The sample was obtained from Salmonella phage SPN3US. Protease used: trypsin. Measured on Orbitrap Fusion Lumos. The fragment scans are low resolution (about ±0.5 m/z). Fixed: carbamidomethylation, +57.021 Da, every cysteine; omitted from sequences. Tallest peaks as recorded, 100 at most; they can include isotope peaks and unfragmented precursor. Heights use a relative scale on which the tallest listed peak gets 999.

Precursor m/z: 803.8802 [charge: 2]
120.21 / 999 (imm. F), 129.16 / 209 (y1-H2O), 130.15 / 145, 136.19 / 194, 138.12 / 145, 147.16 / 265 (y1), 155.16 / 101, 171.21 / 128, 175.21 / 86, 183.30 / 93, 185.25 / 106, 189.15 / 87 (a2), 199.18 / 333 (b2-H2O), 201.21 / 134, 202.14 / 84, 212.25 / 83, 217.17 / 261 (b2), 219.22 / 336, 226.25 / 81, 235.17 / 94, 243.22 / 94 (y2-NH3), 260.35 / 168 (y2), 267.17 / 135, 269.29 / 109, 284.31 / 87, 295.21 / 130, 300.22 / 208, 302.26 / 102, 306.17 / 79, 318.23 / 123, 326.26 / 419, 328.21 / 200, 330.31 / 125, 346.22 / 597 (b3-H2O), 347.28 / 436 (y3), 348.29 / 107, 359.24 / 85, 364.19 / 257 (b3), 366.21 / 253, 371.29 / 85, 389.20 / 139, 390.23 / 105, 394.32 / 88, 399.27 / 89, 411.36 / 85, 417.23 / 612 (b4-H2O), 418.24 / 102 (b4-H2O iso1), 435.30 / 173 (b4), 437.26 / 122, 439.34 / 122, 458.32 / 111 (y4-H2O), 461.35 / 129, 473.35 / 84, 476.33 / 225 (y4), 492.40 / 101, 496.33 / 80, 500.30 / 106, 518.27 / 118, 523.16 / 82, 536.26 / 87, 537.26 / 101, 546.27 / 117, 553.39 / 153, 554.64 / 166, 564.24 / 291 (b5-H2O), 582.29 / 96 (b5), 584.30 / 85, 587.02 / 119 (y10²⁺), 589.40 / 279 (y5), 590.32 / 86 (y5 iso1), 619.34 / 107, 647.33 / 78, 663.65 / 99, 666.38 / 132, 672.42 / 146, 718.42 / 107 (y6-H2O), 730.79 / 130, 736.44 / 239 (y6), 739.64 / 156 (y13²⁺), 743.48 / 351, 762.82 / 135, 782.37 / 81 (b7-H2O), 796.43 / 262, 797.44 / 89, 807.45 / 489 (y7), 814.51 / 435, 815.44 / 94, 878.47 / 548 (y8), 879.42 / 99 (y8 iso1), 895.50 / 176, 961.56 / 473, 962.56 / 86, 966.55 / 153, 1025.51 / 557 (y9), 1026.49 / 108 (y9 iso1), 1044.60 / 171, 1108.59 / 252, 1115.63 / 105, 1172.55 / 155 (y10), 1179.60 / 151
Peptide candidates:
1. ESFAM[Oxidation]FAAM[Oxidation]LESLK: near certain
Chemical formula: C71H111N15O23S2
Error: +2.5 ppm
Intensity explained: 46%
Neutral mass: 1605.746 Da
Order taken from the database: none